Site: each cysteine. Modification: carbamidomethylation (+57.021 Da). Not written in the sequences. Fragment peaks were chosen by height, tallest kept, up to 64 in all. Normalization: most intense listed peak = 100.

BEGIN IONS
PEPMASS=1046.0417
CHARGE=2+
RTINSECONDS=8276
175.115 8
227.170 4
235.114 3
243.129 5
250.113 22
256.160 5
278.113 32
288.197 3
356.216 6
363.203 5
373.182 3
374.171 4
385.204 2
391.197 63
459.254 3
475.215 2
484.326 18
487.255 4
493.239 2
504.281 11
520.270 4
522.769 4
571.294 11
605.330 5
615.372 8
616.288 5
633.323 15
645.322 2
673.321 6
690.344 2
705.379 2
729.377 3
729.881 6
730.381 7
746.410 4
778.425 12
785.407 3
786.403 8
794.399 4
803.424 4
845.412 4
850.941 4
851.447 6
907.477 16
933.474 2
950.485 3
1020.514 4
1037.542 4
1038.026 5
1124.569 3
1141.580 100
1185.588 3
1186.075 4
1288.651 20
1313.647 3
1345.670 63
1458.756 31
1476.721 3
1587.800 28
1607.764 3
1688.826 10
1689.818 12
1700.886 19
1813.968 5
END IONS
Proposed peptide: NYLLELGFPHEYMPVLR (confidence 99%)
Modified residues: none
Calculated monoisotopic mass: 2090.0659 Da
Matched intensity: 83%
Cleavages seen: 13 of 16
Protein: Succinyl-CoA ligase beta subunit (sucC1, O67330)
Taxon: Aquifex aeolicus
Peak assignments:
278.11,b(2)
288.20,y(2)
356.22,LLE internal
363.20,a(3)
373.18,b(3)-H2O
374.17,b(3)-NH3
391.20,b(3)
484.33,y(4)
487.26,b(4)-NH3
504.28,b(4)
522.77,y(8)++
571.29,y(9)++
605.33,a(5)
615.37,y(5)
616.29,b(5)-NH3
633.32,b(5)
729.38,b(6)-NH3
729.88,y(12)++
730.38,y(12)++ isotope
746.41,b(6)
778.43,y(6)
785.41,b(7)-H2O
786.40,b(7)-NH3
794.40,y(13)++
803.42,b(7)
850.94,y(14)++
851.45,y(14)++ isotope
907.48,y(7)
933.47,b(8)-NH3
950.49,b(8)
1037.54,precursor-NH3++
1124.57,y(9)-NH3
1141.58,y(9)
1288.65,y(10)
1313.65,b(11)
1345.67,y(11)
1458.76,y(12)
1476.72,b(12)
1587.80,y(13)
1607.76,b(13)
1700.89,y(14)
1813.97,y(15)

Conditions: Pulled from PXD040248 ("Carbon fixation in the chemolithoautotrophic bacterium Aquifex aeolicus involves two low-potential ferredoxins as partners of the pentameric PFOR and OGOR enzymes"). Sample origin: Aquifex aeolicus. Conditions of this sample: strain: VF5; material: cells; medium: SME mineral medium with thiosulfate under H2/CO2; time: late exponential phase; extract: total protein extract (5% SDS), S-Trap digestion. The digestion used trypsin. These are HCD spectra acquired on Q Exactive.